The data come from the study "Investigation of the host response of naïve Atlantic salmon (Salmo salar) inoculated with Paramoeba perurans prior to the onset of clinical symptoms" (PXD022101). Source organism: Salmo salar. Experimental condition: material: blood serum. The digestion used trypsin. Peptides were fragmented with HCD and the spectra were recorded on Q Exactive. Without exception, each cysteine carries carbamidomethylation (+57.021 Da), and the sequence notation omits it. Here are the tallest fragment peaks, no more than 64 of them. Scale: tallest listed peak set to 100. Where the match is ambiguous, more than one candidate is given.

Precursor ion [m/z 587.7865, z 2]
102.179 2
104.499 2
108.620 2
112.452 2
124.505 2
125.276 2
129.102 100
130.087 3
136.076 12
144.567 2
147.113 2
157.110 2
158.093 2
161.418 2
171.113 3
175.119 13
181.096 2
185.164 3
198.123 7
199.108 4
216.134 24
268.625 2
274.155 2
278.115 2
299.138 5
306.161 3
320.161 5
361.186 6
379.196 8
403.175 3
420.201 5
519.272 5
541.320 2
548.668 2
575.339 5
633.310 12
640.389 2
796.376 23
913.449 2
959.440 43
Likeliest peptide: SKYYNVNMR
Certainty: confident
Modified residues: none
Theoretical neutral mass: 1173.5601 Da
Backbone bonds with an ion: 7 of 8
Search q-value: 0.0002
Protein: Proteoglycan 4 isoform X1 (LOC106584136, A0A1S3PA95)
Protein's organism: Salmo salar
Peak annotations:
102.179 2 n/a
104.499 2 n/a
108.620 2 n/a
112.452 2 n/a
124.505 2 n/a
125.276 2 n/a
129.102 100 n/a
130.087 3 n/a
136.076 12 Imm-Y
144.567 2 n/a
147.113 2 n/a
157.110 2 y(1)-18
158.093 2 y(1)-17
161.418 2 n/a
171.113 3 n/a
175.119 13 y(1)
181.096 2 n/a
185.164 3 n/a
198.123 7 b(2)-18
199.108 4 b(2)-17
216.134 24 b(2)
268.625 2 n/a
274.155 2 n/a
278.115 2 int YN
299.138 5 n/a
306.161 3 y(2)
320.161 5 n/a
361.186 6 b(3)-18
379.196 8 b(3)
403.175 3 y(3)-17
420.201 5 y(3)
519.272 5 y(4)
541.320 2 n/a
548.668 2 n/a
575.339 5 n/a
633.310 12 y(5)
640.389 2 n/a
796.376 23 y(6)
913.449 2 n/a
959.440 43 y(7)